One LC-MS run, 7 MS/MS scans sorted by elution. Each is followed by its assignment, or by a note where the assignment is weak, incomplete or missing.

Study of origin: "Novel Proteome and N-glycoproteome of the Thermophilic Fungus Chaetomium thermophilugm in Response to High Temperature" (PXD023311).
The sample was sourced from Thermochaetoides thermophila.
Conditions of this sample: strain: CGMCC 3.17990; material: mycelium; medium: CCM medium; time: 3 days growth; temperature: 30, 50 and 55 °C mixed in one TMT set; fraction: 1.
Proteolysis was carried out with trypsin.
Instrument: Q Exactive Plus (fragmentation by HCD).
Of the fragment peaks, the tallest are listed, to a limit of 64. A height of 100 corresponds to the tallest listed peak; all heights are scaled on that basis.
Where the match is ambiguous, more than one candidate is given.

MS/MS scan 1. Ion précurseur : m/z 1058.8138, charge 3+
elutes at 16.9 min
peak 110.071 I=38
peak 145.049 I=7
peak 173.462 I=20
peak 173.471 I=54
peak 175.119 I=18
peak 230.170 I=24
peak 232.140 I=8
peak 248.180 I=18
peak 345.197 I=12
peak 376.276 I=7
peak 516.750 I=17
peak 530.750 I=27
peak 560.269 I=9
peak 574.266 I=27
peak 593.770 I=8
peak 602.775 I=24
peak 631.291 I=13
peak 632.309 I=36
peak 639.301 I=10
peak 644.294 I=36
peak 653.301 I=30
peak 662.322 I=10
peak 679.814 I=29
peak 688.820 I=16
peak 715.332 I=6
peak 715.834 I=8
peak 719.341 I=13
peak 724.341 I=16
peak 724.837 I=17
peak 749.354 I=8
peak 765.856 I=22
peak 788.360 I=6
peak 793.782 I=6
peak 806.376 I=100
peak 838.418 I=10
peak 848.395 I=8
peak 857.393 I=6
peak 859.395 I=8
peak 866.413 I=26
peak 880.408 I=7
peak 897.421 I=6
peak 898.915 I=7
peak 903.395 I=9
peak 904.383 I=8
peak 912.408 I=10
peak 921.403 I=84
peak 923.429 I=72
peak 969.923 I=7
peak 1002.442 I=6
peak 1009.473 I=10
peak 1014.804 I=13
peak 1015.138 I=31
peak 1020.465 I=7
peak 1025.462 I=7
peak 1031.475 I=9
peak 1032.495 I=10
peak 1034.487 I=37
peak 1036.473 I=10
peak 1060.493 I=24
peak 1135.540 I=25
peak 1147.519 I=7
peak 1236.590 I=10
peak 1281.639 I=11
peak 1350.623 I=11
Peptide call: (+229.16)-DTADSFGHSGTAATM(+15.99)QNTTLN(+0.98)GSSNSAAGR via the M+1 peak, fairly confident, 85%
Order taken from the database: T2-D4, T14-Q16, S24-A28
Fragment ions: 175.119 y1; 232.140 y2; 662.322 y7; 749.354 y8; 806.376 y9; 921.403 y10; 1034.487 y11; 1135.540 y12; 1236.590 y13; 1350.623 y14; 345.197 b1; 632.309 b4; 719.341 b5; 866.413 b6; 923.429 b7; 1060.493 b8; 530.750 b8++; 1147.519 b9; 574.266 b9++; 602.775 b10++; 653.301 b11++; 688.820 b12++; 724.341 b13++; 912.408 b16++; 788.360 y9-H2O; 903.395 y10-H2O; 904.383 y10-NH3; 848.395 b6-H2O; 593.770 b10-H2O++; 644.294 b11-H2O++; 679.814 b12-H2O++; 715.332 b13-H2O++; 765.856 b14-H2O++; 838.418 a6; 1032.495 a8; 110.071 immonium H; 230.170 tag ion; 715.834 b13-H2O++ 13C; 724.837 b13++ 13C

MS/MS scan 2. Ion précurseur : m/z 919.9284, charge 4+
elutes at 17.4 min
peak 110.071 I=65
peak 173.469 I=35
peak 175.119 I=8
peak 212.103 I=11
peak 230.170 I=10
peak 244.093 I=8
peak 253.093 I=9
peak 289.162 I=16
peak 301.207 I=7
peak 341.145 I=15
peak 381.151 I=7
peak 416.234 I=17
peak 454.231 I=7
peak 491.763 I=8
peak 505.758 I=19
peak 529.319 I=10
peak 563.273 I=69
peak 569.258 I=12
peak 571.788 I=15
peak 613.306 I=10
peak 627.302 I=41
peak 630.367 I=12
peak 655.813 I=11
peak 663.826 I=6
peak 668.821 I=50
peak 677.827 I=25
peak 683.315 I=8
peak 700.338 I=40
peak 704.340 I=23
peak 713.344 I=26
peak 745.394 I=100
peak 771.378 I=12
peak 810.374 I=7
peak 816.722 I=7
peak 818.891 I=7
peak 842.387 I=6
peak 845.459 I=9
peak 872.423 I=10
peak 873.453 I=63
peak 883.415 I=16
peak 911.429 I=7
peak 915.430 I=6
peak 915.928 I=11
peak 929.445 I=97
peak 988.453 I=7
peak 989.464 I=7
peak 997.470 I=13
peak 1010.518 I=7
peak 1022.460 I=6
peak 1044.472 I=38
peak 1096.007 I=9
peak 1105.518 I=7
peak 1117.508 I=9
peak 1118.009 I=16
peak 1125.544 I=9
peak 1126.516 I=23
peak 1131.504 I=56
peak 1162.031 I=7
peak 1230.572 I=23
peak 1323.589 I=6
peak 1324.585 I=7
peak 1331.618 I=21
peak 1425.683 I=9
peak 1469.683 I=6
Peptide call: (+229.16)-ADITDQHDQTAPNELDQSHTVSN(+0.98)GTAPANENR, confident, 99%
Order taken from the database: P12-N13, L15-D16, Q17-H19, P27-E30
Fragment ions: 175.119 y1; 289.162 y2; 700.338 y6; 771.378 y7; 872.423 y8; 929.445 y9; 1044.472 y10; 1131.504 y11; 1230.572 y12; 1331.618 y13; 842.387 y16++; 1126.516 y21++; 1162.031 y22++; 301.207 b1; 416.234 b2; 529.319 b3; 630.367 b4; 745.394 b5; 873.453 b6; 1010.518 b7; 505.758 b7++; 1125.544 b8; 563.273 b8++; 627.302 b9++; 677.827 b10++; 1425.683 b11; 713.344 b11++; 818.891 b13++; 883.415 b14++; 997.470 b16++; 683.315 y6-NH3; 911.429 y9-H2O; 1117.508 y21-H2O++; 1118.009 y21-NH3++; 668.821 b10-H2O++; 704.340 b11-H2O++; 810.374 b13-NH3++; 1096.007 b18-H2O++; 845.459 a6; 915.430 prec-H2O++++; 212.103 int. PN; 244.093 int. DQ; 253.093 int. HD; 341.145 int. PNE; 381.151 int. DQH; 454.231 int. PNEL; 569.258 int. PNELD; 110.071 immonium H; 230.170 tag ion

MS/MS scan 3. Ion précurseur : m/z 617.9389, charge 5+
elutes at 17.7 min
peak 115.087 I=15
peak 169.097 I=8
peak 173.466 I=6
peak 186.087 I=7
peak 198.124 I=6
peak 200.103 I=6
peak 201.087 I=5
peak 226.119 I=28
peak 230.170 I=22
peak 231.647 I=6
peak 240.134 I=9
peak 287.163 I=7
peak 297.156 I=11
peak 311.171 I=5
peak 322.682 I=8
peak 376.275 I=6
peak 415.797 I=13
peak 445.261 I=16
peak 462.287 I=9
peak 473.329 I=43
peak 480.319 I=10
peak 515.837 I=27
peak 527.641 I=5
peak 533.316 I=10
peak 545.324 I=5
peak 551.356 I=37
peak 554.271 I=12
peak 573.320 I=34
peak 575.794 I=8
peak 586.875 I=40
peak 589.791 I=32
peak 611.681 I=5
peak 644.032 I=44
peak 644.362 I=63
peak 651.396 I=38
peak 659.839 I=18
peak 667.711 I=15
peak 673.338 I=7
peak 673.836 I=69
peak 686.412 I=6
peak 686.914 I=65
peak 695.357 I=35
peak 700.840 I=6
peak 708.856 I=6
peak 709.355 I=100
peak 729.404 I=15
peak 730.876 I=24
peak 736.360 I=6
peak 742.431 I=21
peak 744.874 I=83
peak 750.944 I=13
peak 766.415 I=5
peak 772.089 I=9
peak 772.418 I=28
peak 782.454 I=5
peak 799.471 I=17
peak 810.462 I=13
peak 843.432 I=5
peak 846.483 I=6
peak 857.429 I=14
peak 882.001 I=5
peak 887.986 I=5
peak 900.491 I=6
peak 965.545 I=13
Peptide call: unknown

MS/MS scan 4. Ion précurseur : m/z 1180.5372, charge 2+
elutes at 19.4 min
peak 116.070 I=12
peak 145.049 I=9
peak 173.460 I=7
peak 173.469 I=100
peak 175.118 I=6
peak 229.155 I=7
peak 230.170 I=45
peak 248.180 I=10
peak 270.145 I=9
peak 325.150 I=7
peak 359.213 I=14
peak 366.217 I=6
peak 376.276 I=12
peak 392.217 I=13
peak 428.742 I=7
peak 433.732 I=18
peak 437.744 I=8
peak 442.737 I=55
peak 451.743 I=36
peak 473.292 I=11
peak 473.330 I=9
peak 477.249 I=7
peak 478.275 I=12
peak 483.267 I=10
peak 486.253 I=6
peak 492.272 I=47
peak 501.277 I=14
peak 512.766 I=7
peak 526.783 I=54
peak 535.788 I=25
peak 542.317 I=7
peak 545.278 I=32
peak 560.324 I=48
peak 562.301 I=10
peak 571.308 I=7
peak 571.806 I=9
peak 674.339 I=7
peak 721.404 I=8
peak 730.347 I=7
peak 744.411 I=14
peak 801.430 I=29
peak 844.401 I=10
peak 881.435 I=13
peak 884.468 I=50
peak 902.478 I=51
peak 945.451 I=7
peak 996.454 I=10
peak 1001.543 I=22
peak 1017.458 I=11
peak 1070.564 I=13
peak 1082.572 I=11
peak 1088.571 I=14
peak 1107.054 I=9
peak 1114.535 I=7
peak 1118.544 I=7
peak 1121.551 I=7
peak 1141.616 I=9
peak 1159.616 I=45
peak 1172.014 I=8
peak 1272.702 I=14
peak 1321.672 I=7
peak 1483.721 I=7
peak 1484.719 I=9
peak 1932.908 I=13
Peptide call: (+229.16)-EADQGNTWC(+57.02)ADC(+57.02)GSSNK(+229.16) via the M+2 peak, confident, 99%
Order taken from the database: A2-D3, Q4-N6, W8-A10, G13-N16
Fragment ions: 376.276 y1; 721.404 y5; 881.435 y6; 996.454 y7; 359.213 b1; 545.278 b3; 844.401 b6; 945.451 b7; 473.292 y2-NH3; 560.324 y3-NH3; 230.170 tag ion

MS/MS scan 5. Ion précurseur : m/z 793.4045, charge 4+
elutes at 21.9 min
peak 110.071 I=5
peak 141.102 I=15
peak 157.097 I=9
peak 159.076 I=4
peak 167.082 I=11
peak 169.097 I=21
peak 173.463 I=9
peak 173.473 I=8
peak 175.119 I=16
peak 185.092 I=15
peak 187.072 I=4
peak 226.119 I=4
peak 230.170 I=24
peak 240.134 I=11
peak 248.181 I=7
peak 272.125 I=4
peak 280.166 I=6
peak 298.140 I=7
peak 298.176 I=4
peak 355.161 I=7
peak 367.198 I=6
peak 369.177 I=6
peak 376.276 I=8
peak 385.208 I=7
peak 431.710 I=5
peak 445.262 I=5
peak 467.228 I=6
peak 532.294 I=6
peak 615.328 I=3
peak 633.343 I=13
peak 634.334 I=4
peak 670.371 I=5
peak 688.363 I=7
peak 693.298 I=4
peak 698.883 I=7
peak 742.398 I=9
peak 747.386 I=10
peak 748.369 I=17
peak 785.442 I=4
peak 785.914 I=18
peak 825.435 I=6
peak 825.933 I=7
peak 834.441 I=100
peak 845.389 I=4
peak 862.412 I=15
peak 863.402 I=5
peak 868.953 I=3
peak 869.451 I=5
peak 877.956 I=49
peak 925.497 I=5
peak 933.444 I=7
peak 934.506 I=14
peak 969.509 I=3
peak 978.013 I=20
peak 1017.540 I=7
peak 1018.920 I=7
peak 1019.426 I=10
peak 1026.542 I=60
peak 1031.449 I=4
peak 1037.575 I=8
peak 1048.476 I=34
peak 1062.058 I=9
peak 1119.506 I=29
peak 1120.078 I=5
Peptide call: (+229.16)-TNSTN(+0.98)NADAPSLSPSSGPSTPLRPSSIER, tentative, 50%; alternatively (+229.16)-TNSTNN(+0.98)ADAPSLSPSSGPSTPLRPSSIER, tentative, 50%
The doubt is over which residue is modified.
Fragment ions (first sequence): 175.119 y1; 688.363 y6; 670.371 y12++; 698.883 y13++; 742.398 y14++; 785.914 y15++; 834.441 y16++; 877.956 y17++; 934.506 y18++; 978.013 y19++; 1026.542 y20++; 1062.058 y21++; 445.262 b2; 532.294 b3; 633.343 b4; 748.369 b5; 862.412 b6; 933.444 b7; 1048.476 b8; 1119.506 b9; 1037.575 y9-NH3; 825.435 y16-H2O++; 825.933 y16-NH3++; 868.953 y17-H2O++; 869.451 y17-NH3++; 925.497 y18-H2O++; 969.509 y19-NH3++; 1017.540 y20-H2O++; 615.328 b4-H2O; 845.389 b6-NH3; 1031.449 b8-NH3; 141.102 int. AP-CO; 157.097 int. PS-CO; 159.076 int. AD-CO; 167.082 int. PS-H2O; 169.097 int. AP; 185.092 int. PS; 187.072 int. AD; 272.125 int. SPS; 280.166 int. PSL-H2O; 298.176 int. PSL; 355.161 int. ADAP; 385.208 int. PSLS; 230.170 tag ion

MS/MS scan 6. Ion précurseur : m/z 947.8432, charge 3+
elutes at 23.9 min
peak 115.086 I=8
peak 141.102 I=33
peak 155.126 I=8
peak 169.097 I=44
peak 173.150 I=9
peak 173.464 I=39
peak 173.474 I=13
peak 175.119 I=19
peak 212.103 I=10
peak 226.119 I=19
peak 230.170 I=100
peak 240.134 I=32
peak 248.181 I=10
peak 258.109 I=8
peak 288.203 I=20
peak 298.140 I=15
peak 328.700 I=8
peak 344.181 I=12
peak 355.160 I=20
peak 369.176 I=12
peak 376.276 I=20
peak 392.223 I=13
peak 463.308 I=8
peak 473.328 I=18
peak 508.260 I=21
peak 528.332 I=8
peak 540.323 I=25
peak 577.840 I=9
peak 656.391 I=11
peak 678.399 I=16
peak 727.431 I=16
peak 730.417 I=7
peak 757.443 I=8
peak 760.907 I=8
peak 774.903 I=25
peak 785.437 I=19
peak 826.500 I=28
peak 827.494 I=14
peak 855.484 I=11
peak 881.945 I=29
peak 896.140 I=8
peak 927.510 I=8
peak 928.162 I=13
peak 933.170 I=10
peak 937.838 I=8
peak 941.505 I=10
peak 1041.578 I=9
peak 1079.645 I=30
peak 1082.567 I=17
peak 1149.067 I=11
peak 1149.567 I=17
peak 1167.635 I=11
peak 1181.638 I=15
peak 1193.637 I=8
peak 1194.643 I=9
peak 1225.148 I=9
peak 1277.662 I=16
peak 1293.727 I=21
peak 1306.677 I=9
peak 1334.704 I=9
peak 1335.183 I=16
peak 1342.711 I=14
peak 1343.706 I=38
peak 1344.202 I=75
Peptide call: (+229.16)-YDSSASSTYK(+229.16)PN(+0.98)GTK(+229.16)FEIR via the M+2 peak, tentative, 60%
Fragment ions: 175.119 y1; 288.203 y2; 1079.645 y7; 540.323 y7++; 508.260 b2; 774.903 b10++; 941.505 prec-NH3+++; 230.170 tag ion

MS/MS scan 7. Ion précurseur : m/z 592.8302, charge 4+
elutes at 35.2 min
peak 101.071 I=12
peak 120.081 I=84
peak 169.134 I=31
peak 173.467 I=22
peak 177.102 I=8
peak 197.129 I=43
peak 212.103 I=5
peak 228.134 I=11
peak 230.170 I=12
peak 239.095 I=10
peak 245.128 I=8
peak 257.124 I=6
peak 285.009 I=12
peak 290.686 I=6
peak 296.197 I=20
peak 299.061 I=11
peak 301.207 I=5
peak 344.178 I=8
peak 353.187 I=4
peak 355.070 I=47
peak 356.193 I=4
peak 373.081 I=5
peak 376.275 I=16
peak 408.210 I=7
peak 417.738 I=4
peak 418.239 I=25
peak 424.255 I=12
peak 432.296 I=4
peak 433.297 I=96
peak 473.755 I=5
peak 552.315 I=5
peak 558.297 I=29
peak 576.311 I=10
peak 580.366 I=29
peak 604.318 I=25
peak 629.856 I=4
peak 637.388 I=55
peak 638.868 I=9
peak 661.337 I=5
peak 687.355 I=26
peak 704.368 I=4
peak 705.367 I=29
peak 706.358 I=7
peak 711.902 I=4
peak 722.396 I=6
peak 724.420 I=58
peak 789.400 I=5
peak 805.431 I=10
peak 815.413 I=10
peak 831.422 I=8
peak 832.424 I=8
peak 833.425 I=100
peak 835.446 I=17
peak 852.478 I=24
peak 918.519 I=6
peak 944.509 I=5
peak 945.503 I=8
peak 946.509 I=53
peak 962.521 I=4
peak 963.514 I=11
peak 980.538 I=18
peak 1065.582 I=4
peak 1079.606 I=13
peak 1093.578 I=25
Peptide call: (+229.16)-AN(+0.98)WTQLFPVVQQSGFGK(+229.16) via the M+2 peak, leaning, 65%; alternatively (+229.16)-ANWTQ(+0.98)LFPVVQQSGFGK(+229.16) via the M+2 peak, doubtful, 25%
Fragment ions (first sequence): 376.275 y1; 433.297 y2; 580.366 y3; 290.686 y3++; 637.388 y4; 724.420 y5; 852.478 y6; 980.538 y7; 1079.606 y8; 711.902 y11++; 301.207 b1; 831.422 b5; 944.509 b6; 835.446 y6-NH3; 417.738 y6-H2O++; 962.521 y7-H2O; 963.514 y7-NH3; 629.856 y10-NH3++; 296.197 int. PVV; 356.193 int. VQQ; 424.255 int. PVVQ; 552.315 int. PVVQQ; 101.071 immonium Q; 120.081 immonium F; 230.170 tag ion; 418.239 y6-H2O++ 13C; 832.424 b5 13C; 833.425 b5 13C2